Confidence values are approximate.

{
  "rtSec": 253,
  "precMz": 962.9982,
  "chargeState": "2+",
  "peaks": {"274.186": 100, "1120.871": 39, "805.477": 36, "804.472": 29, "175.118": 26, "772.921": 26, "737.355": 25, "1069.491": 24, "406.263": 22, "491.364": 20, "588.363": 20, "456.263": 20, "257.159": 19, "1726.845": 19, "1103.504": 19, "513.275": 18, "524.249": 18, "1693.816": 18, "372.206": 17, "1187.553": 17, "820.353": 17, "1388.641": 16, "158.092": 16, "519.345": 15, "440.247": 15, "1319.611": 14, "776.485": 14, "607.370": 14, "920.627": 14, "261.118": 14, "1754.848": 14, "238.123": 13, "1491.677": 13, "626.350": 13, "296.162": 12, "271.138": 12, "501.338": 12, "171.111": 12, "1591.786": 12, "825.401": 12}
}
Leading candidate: [TMTpro]-TLSPTPSAEGYQDVR
Confidence in the match: 99%
Mods: a TMTpro tag on the N-terminus
Chemical formula: C77[13C]7H134N20[15N]2O29
Precursor error: -2.3 ppm
Explained intensity: 43%
Bond coverage: 7 of 14
Observed mass: 1923.982 Da
Assigned peaks:
* 158.092 = y1-17
* 175.118 = y1
* 257.159 = y2-17
* 274.186 = y2
* 406.263 = b1
* 501.338 = b2-18
* 519.345 = b2
* 588.363 = b3-18
* 737.355 = y6
* 776.485 = a5
* 804.472 = b5
* 1103.504 = y10-18
* 1319.611 = y12
* 1388.641 = y13-18

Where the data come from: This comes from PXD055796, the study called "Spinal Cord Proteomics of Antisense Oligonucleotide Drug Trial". Species of origin: Homo sapiens. Sample details: run type: fraction series; material: spinal cord tissue; extract: high-pH reversed-phase peptide fraction; fraction: 60. For digestion, trypsin was used. Recorded with HCD fragmentation (instrument: Orbitrap Astral).